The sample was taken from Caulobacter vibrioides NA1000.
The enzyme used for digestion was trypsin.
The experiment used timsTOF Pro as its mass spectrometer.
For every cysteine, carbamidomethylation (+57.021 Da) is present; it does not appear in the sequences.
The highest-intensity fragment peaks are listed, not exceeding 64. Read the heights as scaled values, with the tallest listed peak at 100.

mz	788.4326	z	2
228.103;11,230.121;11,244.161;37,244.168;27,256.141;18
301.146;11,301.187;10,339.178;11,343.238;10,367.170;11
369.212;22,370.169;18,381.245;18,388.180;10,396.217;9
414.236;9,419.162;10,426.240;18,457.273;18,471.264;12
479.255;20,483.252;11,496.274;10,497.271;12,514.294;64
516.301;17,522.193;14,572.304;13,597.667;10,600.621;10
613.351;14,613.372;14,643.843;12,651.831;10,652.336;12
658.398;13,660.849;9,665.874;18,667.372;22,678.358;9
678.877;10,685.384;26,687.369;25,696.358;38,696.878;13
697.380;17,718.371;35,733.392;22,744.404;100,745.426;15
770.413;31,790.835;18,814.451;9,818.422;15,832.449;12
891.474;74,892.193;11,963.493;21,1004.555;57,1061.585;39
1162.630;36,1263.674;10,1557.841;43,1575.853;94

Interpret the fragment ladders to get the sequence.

Precursor m/z 788.4326 at 2+ works out to 1574.851 Da neutral mass.

y series, read from the C-terminus, starting from water plus a proton (19.018):
y2 244.168: +225.150 = a mass that would fit K + P
y3 343.238: +99.070 = V
y? 457.273: +114.035 = maybe N, or G + G
y? 514.294: +57.021 = G
y? 613.372: +99.078 = V
y? 744.404: +131.032 = M
y? 891.474: +147.070 = F
y? 1004.555: +113.081 = L/I
y? 1061.585: +57.030 = G
y? 1162.630: +101.045 = T
y? 1263.674: +101.044 = T
From: last y ion; to: whole peptide (MH+); difference: 312.18 = maybe R + R

b ladder, starting at 1.007 for a proton, read from the N-terminus:
b? 414.236: +413.229 = an unread stretch
b? 572.304: +158.068 = a mass that would fit A + S, or G + T
b? 685.384: +113.080 = L/I
b? 832.449: +147.065 = F
b? 963.493: +131.044 = M

Sequence with mass gaps: [312.18 Da]TTGLFMVG[114.035 Da]V[225.150 Da]. Leu and Ile weigh the same, so both are written L.

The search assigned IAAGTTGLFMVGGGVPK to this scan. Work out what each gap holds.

312.18 Da is IAAG, whose residues add up to 312.180.
114.035 Da is GG, whose residues add up to 114.043.
225.150 Da is PK, whose residues add up to 225.148.
Peptide mass: 1574.849 Da (calculated).

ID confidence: 0.99
Explained peaks: y8+ at 744.40, p+ at 1575.85, y9+ at 891.47, y6+ at 514.29, y10+ at 1004.56, y11+ at 1061.59, y15++ at 696.36, y12+ at 1162.63, y2+ at 244.17, b8+ at 685.38, y15-H2O++ at 687.37, b8-H2O+ at 667.37, b10+ at 963.49, y5+ at 457.27, y7+ at 613.37, b7+ at 572.30, b9+ at 832.45, y14-NH3++ at 652.34, b6-H2O+ at 497.27, y13+ at 1263.67, y3+ at 343.24, b5+ at 414.24, b9-H2O+ at 814.45, b5-H2O+ at 396.22, y14++ at 660.85